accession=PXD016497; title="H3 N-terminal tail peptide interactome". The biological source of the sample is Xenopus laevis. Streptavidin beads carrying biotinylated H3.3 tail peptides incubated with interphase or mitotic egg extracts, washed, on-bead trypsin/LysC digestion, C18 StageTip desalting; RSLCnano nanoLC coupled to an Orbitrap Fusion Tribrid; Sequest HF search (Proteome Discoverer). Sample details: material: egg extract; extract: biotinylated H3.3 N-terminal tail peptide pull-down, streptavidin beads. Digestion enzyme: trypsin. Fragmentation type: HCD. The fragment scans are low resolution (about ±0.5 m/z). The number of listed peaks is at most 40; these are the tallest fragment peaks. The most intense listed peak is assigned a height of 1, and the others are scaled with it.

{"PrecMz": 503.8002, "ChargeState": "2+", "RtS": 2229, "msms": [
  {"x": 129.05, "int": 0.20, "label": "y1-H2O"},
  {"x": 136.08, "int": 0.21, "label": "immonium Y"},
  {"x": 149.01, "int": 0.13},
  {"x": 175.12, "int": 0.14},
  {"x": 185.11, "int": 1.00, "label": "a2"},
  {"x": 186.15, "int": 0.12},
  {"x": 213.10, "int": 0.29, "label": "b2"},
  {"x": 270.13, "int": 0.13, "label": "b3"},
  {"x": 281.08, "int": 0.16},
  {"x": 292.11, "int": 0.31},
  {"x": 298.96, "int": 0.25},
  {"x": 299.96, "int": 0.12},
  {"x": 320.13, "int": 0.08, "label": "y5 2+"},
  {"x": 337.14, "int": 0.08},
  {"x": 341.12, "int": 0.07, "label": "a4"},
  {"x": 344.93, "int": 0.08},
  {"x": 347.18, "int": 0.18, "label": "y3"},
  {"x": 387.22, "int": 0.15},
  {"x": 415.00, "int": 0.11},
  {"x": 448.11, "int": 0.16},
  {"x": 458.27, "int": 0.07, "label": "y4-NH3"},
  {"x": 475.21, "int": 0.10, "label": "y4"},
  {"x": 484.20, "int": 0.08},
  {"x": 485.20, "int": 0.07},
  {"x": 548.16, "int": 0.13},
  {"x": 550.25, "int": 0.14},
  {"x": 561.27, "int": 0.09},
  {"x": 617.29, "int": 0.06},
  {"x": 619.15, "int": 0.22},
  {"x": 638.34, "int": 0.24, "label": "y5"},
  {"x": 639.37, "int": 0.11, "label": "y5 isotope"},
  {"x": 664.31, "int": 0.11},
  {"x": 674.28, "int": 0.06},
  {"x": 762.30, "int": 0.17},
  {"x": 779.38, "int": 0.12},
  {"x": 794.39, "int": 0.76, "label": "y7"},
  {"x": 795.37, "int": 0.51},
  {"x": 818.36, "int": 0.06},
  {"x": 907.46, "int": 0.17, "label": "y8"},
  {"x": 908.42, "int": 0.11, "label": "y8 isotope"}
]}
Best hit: VLGVYQISK [0.99]
Modifications: none | Molecular formula: C47H79N11O13 | Mass error: -0.0 ppm | Share of listed intensity explained: 51% | Bond coverage: 6 of 8 | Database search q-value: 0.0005